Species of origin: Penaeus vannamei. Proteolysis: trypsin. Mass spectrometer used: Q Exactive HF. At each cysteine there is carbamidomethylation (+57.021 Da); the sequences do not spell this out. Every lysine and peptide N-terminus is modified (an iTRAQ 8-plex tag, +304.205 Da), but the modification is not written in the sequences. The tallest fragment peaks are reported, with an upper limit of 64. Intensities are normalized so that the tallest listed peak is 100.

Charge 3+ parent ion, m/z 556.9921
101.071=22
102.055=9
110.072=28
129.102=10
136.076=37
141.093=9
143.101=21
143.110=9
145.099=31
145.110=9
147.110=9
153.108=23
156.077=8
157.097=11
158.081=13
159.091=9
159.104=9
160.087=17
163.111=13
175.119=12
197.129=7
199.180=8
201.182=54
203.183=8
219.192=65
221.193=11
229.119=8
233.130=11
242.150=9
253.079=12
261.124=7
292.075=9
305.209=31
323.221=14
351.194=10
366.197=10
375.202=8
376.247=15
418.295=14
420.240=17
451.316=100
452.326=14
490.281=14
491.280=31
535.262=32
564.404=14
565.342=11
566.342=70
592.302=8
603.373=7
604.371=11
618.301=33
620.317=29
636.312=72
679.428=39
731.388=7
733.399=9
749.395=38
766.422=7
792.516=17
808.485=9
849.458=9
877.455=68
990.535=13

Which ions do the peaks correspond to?
101.07 Imm-Q, 305.21 whole tag, 420.24 b1+, 451.32 y1+, 535.26 b2+, 566.34 y2+, 618.30 b3-H2O+, 636.31 b3+, 679.43 y3+, 731.39 b4-H2O+, 749.40 b4+, 792.52 y4+, 849.46 a5+, 877.46 b5+, 990.54 b6+

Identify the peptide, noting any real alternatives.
{"DDTLQLLDK": "very strong"}